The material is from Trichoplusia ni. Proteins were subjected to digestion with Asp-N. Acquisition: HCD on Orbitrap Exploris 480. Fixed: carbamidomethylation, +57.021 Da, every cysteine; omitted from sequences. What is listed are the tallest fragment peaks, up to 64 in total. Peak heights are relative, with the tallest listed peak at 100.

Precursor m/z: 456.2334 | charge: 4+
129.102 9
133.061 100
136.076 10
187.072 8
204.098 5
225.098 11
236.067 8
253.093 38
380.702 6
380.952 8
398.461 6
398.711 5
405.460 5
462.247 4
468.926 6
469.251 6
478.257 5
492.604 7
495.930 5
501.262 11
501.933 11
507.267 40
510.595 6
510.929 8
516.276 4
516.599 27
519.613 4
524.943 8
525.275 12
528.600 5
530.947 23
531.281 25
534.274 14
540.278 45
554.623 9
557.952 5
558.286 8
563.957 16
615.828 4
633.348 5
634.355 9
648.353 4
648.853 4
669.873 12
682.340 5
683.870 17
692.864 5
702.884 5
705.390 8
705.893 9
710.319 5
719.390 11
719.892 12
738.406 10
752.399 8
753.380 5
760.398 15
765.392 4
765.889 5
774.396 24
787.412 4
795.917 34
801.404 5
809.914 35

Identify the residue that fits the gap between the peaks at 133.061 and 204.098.
A gap of 71.037 fits alanine (A), residue mass 71.037.

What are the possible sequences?
DHTAREVKHRPGYAAN
Chance of being right: 99%

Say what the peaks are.
133.061 y1; 540.278 b14^3+; 507.267 y9^2+; 253.093 b2; 809.914 b14^2+; 516.599 b13^3+; 774.396 b13^2+; 563.957 b15^3+; 225.098 a2; 136.076 imm(Y); 187.072 y2-17; 469.251 b8^2+; 801.404 b14-17^2+; 710.319 b6; 692.864 b12^2+; 204.098 y2; 765.889 b13-17^2+; 462.247 b12^3+; 765.392 b13-18^2+; 615.828 b10^2+